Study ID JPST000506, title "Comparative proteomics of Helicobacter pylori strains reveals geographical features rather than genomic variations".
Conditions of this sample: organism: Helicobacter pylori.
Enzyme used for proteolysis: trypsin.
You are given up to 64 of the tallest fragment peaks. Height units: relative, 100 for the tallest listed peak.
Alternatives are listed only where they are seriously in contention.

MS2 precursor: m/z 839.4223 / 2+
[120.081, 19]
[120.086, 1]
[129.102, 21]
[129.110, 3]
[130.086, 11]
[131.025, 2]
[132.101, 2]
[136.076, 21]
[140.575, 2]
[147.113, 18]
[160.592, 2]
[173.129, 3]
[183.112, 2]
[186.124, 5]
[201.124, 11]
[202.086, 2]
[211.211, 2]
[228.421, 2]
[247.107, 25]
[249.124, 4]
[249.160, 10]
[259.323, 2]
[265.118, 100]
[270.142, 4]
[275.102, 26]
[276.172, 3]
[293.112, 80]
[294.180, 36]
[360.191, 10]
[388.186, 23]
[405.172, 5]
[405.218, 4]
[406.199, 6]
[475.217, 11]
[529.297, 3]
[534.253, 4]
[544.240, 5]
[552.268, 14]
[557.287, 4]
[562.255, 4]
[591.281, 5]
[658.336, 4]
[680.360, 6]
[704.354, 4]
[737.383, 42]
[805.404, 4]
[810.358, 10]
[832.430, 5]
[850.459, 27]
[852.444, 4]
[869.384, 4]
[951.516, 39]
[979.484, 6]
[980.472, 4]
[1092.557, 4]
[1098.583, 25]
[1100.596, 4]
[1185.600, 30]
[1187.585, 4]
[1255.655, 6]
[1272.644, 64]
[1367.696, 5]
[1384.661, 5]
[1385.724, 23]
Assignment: EYISSFTLGKEEFK
How sure: low
Alternative assignments: EYLSSFTLGKEEFK (low)
Peaks accounted for for the first candidate:
[120.081, 19] Imm-F
[120.086, 1] none
[129.102, 21] y1-18
[129.110, 3] none
[130.086, 11] y1-17
[131.025, 2] none
[132.101, 2] none
[136.076, 21] Imm-Y
[140.575, 2] none
[147.113, 18] y1
[160.592, 2] none
[173.129, 3] IS-28 internal
[183.112, 2] IS-18 internal
[186.124, 5] GK internal
[201.124, 11] IS internal
[202.086, 2] none
[211.211, 2] none
[228.421, 2] none
[247.107, 25] none
[249.124, 4] FT internal
[249.160, 10] none
[259.323, 2] none
[265.118, 100] a2
[270.142, 4] none
[275.102, 26] b2-18
[276.172, 3] y2-18
[293.112, 80] b2
[294.180, 36] y2
[360.191, 10] none
[388.186, 23] b3-18
[405.172, 5] none
[405.218, 4] y3-18
[406.199, 6] b3
[475.217, 11] b4-18
[529.297, 3] none
[534.253, 4] y4-18
[544.240, 5] none
[552.268, 14] y4
[557.287, 4] none
[562.255, 4] b5-18
[591.281, 5] none
[658.336, 4] none
[680.360, 6] y5
[704.354, 4] none
[737.383, 42] y6
[805.404, 4] none
[810.358, 10] b7-18
[832.430, 5] none
[850.459, 27] y7
[852.444, 4] none
[869.384, 4] none
[951.516, 39] y8
[979.484, 6] none
[980.472, 4] b9-18
[1092.557, 4] none
[1098.583, 25] y9
[1100.596, 4] none
[1185.600, 30] y10
[1187.585, 4] none
[1255.655, 6] none
[1272.644, 64] y11
[1367.696, 5] none
[1384.661, 5] b12
[1385.724, 23] y12